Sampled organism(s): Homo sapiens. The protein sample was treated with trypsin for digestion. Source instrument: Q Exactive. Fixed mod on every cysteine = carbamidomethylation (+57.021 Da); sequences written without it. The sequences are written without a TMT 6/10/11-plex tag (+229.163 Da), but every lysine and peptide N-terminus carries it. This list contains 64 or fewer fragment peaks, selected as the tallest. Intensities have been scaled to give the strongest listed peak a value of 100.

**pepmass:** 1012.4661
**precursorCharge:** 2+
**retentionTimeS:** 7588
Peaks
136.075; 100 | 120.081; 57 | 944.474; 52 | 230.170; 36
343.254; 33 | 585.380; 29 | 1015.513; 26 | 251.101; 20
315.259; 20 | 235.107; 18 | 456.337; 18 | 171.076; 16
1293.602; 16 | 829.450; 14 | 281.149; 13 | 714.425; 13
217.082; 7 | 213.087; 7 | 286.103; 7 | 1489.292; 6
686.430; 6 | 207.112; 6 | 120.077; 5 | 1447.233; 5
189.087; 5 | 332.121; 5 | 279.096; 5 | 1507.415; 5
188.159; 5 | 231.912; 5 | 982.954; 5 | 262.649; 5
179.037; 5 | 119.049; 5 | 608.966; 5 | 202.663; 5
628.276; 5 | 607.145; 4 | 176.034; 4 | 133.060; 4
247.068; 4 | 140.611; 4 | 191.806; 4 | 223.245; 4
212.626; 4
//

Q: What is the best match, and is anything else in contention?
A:
#1 IIEEDDAYDFSTDYV	0.99

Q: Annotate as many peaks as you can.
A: imm Y = 136.075, imm F = 120.081, b6 = 944.474, intact tag = 230.170, b1 = 343.254, b3 = 585.380, b7 = 1015.513, int(YD-CO) = 251.101, a1 = 315.259, int(AY) = 235.107, b2 = 456.337, int(ST-H2O) = 171.076, b9 = 1293.602, b5 = 829.450, y2 = 281.149, b4 = 714.425, int(TD) = 217.082, a4 = 686.430, int(AY-CO) = 207.112, int(ST) = 189.087, int(YD) = 279.096

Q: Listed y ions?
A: y2.